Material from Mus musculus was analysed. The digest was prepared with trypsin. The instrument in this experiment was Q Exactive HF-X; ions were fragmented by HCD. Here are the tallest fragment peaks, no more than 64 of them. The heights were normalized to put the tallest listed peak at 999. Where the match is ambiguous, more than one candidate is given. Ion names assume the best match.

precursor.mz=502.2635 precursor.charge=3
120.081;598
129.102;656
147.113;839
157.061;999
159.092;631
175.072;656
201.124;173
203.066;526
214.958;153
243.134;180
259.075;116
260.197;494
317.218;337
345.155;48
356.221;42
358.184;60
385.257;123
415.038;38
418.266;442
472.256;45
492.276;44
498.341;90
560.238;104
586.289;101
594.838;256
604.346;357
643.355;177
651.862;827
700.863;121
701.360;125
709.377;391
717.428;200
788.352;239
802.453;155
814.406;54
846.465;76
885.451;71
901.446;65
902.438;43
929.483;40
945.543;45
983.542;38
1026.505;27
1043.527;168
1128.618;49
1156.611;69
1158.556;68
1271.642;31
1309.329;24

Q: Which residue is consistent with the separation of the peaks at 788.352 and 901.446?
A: Difference 113.094, in line with leucine or isoleucine (L/I) (residue mass 113.084).

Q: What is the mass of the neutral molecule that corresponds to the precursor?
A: 1503.769 Da, obtained as 3 × (m/z − 1.00728).

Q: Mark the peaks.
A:
- y1 +K, 147.113
- y2 +I, 260.197
- y3 +G, 317.218
- y4 +T, 418.266
- y5 +W, 604.346
- y6 +L, 717.428
- y7 +E, 846.465
- y8 +V, 945.543
- y10^2 +SR, 594.838
- y11^2 +N, 651.862
- y12^2 +D, 709.377
- b2 +SD, 203.066
- b5 +NSR, 560.238
- b7 +VE, 788.352
- b8 +L, 901.446
- y1-H2O, 129.102
- y4-NH3^2, 201.124
- y11-NH3^2, 643.355
- y12-NH3^2, 700.863
- a2, 175.072
- internal EL, 243.134
- internal WTG, 345.155
- internal NSR, 358.184
- W immonium, 159.092
- y12-NH3^2 13C, 701.360

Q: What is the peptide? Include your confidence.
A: SDNSRVELWTGIK
Confidence: 99%

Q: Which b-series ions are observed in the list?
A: b2, b5, b7 and b8.

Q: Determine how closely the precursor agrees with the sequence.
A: That is an error of +0.3 ppm, since the calculated m/z is 502.2633.

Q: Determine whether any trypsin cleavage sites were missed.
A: missed=1; after R5.

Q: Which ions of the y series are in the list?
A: y1, y2, y3, y4, y5, y6, y7, y8, y10, y11 and y12.